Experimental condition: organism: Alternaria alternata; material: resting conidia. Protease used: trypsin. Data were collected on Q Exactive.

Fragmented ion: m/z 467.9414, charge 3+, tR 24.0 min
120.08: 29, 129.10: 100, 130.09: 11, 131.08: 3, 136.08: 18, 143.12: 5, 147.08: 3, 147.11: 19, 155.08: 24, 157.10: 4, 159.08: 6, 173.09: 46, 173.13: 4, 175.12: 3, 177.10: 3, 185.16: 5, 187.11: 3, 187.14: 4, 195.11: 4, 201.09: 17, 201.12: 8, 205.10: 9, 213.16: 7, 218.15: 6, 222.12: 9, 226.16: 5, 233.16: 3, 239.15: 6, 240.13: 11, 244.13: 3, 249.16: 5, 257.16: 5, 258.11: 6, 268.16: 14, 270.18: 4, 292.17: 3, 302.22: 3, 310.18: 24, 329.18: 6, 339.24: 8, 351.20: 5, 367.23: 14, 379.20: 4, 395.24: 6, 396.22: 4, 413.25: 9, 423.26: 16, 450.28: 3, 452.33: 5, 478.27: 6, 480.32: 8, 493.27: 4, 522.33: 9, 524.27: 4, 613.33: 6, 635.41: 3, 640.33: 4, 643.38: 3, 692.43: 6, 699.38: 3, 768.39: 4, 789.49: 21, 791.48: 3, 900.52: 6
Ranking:
* AEGVKQPGLVLYK (0.99)
Modified residues: none | Formula: C65H108N16O18 | Calculated mass: 1400.8028 Da | Error: -0.3 ppm | Explained intensity: 61% | From protein: Protein disulfide-isomerase (AA0117_g930, A0A4Q4NX18) | Position in protein: 185-197 | Order taken from the database: A1-E2, V4-Q6
Ions assigned:
129.10  y1-H2O+
173.09  a2+
310.18  y2+
789.49  y7+
147.11  y1+
136.08  Y immonium
201.09  b2+
423.26  y3+
367.23  internal PGLV
268.16  internal PGL
130.09  y1-NH3+
413.25  internal GVKQ
522.33  y4+
480.32  internal PGLVL
258.11  b3+
613.33  b6+
900.52  y8-NH3+
692.43  y6+
270.18  internal GLV
396.22  internal QPGL
292.17  y2-H2O+
643.38  internal PGLVLY
635.41  y5+
147.08  y2-NH3++